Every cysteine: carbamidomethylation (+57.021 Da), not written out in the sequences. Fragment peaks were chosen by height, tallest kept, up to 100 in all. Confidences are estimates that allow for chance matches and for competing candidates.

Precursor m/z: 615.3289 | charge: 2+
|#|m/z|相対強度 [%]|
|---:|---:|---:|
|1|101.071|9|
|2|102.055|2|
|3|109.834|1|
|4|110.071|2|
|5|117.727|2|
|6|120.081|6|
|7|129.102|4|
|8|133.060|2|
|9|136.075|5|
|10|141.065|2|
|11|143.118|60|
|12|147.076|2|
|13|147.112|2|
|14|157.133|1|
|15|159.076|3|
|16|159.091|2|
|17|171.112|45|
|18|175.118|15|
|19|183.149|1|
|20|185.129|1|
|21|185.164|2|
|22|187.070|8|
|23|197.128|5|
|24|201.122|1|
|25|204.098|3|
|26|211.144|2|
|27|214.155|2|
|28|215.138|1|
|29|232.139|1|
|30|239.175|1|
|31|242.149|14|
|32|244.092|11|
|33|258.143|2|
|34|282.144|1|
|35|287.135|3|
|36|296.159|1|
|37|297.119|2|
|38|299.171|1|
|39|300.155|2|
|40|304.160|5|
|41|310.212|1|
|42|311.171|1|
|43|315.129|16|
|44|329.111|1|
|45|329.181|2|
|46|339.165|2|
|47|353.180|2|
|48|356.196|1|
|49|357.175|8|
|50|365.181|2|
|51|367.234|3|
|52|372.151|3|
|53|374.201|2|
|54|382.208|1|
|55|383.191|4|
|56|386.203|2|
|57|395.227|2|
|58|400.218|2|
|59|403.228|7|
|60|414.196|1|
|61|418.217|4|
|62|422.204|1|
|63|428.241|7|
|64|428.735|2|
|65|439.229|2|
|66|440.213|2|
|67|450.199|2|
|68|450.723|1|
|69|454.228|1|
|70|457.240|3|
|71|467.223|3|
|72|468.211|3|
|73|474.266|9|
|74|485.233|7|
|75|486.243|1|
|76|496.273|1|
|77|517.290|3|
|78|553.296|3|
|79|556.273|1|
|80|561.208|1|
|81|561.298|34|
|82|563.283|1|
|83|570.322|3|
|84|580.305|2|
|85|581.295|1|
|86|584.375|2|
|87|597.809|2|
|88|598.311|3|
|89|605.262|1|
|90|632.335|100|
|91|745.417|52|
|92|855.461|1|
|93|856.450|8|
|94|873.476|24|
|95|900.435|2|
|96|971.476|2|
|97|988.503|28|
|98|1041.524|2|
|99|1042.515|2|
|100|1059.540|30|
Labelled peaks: 632.335 y6, 143.118 a2, 745.417 y7, 171.112 b2, 561.298 y5, 1059.540 y10, 988.503 y9, 873.476 y8, 315.129 int(ADQ), 175.118 y1, 242.149 b3, 244.092 int(DQ), 474.266 y4, 101.071 imm(Q), 357.175 b4, 187.070 int(AD), 856.450 y8-NH3, 428.241 y8-H2O++, 403.228 y3, 485.233 b5, 304.160 y2, 159.076 int(AS), 467.223 b5-H2O, 457.240 y4-NH3, 468.211 b5-NH3, 287.135 y2-NH3, 214.155 a3, 580.305 b6-H2O, 1042.515 y10-NH3, 300.155 int(IAD), 102.055 imm(E), 339.165 b4-H2O, 386.203 y3-NH3, 400.218 int(QIAS), 971.476 y9-NH3, 141.065 int(AS-H2O), 329.181 a4, 1041.524 y10-H2O, 258.143 int(SAV), 185.129 int(IA), 486.243 y9-NH3++, 581.295 b6-NH3, 157.133 int(IA-CO), 855.461 y8-H2O
Best candidate: GIADQIASAVER
Probability: 0.99
PTMs: none
Elemental formula: C51H88N16O19
Mass error: +1.7 ppm
Explained intensity: 83%
Bonds covered: 10 of 11
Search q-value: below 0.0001
From protein: Plastid lipid-associated protein/fibrillin conserved domain-containing protein (AXG93_4548s1220, A0A176W8V6)
Taxon: Marchantia polymorpha
Neutral mass: 1228.643 Da
Order taken from the database: G1-I2

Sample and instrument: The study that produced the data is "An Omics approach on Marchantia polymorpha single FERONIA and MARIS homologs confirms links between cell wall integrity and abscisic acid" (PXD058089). The sample under study is from Marchantia polymorpha. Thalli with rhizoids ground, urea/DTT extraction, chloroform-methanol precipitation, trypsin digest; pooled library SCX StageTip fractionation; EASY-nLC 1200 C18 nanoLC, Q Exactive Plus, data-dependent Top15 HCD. The digesting enzyme was trypsin. Tandem mass spectra were obtained on Q Exactive Plus by means of HCD fragmentation.